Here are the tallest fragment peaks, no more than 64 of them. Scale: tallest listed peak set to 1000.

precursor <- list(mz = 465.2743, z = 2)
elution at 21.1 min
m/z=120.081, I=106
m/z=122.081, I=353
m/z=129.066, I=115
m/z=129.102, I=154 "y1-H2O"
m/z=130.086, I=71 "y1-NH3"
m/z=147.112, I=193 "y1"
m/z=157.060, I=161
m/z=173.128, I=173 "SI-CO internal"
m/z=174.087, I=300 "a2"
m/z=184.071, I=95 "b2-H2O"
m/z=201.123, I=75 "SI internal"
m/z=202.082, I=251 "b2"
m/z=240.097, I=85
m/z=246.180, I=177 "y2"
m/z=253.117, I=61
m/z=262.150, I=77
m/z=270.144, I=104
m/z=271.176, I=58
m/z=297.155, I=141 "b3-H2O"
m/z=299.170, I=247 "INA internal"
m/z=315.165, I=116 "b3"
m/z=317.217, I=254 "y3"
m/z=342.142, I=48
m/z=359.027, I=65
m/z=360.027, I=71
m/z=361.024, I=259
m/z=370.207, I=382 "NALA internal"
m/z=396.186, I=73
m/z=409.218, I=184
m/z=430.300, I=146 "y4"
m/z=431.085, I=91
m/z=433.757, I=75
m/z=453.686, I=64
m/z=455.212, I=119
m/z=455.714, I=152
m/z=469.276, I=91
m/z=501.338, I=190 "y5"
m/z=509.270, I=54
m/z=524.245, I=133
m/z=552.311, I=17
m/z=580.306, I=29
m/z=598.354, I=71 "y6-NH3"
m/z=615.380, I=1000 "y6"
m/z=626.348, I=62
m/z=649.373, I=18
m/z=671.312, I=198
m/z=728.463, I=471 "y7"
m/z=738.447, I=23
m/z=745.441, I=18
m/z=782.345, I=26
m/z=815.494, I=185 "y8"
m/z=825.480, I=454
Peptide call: NSINALAVK, 99%
PTMs: none
Precursor mass error: -0.1 ppm
Bond coverage: 8 of 8
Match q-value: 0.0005
Source protein: Uncharacterized protein (SS50377_17737, V6LPP6)
Organism: Spironucleus salmonicida
Neutral mass: 928.534 Da
Order not shown by the fragments: none

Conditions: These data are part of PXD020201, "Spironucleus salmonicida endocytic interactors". Organism of origin: Spironucleus salmonicida. Recorded for this sample: extract: native anti-HA co-immunoprecipitation eluate. Digestion: trypsin. Instrument of acquisition: Orbitrap Fusion Lumos.